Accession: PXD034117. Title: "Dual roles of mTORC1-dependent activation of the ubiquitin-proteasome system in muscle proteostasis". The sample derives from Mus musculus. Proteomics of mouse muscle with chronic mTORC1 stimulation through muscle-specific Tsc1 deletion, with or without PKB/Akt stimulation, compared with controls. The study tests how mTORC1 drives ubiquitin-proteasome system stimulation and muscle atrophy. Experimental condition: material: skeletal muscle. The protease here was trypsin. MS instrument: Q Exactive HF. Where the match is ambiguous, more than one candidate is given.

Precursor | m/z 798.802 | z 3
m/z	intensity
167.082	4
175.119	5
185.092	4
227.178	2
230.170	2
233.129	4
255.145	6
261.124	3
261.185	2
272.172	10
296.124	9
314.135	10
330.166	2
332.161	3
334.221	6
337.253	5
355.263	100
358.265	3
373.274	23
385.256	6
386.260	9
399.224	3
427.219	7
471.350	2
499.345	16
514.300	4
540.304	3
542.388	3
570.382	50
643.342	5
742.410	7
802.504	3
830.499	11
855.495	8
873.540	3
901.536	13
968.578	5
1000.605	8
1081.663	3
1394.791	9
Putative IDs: {"[TMT6plex]-GVLAPYAVPSELLLVEEIPR": "99%"}
Formula: C109[13C]4H185N24[15N]O31
Monoisotopic mass: 2393.3773 Da
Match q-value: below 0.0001
Protein: Malonate--CoA ligase ACSF3, mitochondrial (Acsf3, Q3URE1)
Fragment assignments: 175.119 = y1, 272.172 = y2, 385.256 = y3, 514.300 = y4, 643.342 = y5, 742.410 = y6, 855.495 = y7, 968.578 = y8, 1081.663 = y9, 1394.791 = y12, 386.260 = b2, 499.345 = b3, 570.382 = b4, 830.499 = b6, 901.536 = b7, 1000.605 = b8, 255.145 = y2-NH3, 358.265 = a2, 471.350 = a3, 542.388 = a4, 802.504 = a6, 873.540 = a7, 167.082 = PS-H2O internal, 185.092 = PS internal, 227.178 = LL internal, 233.129 = PY-CO internal, 261.124 = PY internal, 296.124 = PSE-H2O internal, 314.135 = PSE internal, 330.166 = SEL internal, 332.161 = APY internal, 427.219 = PSEL internal, 540.304 = PSELL internal, 230.170 = intact tag